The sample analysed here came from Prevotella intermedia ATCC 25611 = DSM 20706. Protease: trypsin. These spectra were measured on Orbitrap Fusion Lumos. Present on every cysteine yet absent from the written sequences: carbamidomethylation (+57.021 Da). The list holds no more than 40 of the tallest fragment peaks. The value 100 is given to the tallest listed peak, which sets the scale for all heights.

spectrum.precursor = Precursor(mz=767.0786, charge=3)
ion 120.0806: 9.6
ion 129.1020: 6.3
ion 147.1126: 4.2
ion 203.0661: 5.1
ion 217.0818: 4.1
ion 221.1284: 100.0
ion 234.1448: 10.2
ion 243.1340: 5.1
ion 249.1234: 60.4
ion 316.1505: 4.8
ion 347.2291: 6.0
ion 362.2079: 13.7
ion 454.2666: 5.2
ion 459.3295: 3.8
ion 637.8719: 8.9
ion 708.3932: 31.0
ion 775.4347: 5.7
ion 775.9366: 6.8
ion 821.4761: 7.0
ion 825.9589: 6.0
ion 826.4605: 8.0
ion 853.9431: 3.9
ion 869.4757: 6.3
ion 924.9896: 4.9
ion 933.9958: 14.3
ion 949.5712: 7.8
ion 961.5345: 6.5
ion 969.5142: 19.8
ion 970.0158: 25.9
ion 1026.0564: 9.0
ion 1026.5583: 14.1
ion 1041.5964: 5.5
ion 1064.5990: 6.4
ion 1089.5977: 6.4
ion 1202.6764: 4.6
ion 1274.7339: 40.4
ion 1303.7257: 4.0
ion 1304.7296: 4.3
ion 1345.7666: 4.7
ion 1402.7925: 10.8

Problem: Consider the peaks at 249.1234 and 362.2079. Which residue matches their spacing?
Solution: Difference 113.0845, in line with leucine or isoleucine (L/I) (residue mass 113.0841).

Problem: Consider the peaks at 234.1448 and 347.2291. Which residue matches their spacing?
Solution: A difference of 113.0843 is observed; it matches leucine or isoleucine (L/I), residue mass 113.0841.

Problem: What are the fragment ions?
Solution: 147.11 = y(1) +K, 234.14 = y(2) +S, 347.23 = y(3) +L, 708.39 = y(6) +PTY, 821.48 = y(7) +L, 949.57 = y(8) +K, 1064.60 = y(9) +D, 1274.73 = y(11) +PL, 637.87 = y(11) 2+, 1345.77 = y(12) +A, 1402.79 = y(13) +G, 775.43 = y(14) 2+ +F, 825.96 = y(15) 2+ +T, 869.48 = y(16) 2+ +S, 934.00 = y(17) 2+ +E, 969.51 = y(18) 2+ +A, 1026.06 = y(19) 2+ +L, 249.12 = b(2) +TF, 362.21 = b(3) +L, 129.10 = y(1)-H2O, 924.99 = y(17)-H2O 2+, 221.13 = a(2), 217.08 = int(ES), 454.27 = int(PLDK), 120.08 = F immonium, 775.94 = y(14) 2+ 13C, 826.46 = y(15) 2+ 13C, 970.02 = y(18) 2+ 13C, 1026.56 = y(19) 2+ 13C

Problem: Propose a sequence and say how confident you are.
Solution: TFLAESTFGAPLDKLPTYLSK 0.99
Likely also present: SDLEMQYETLQEELMALKK, 3+, precursor 767.04. Ions: 203.07 = b(2), 316.15 = b(3), 459.33 = y(4), 961.53 = y(8), 1089.60 = y(9), 1202.68 = y(10), 1303.73 = y(11)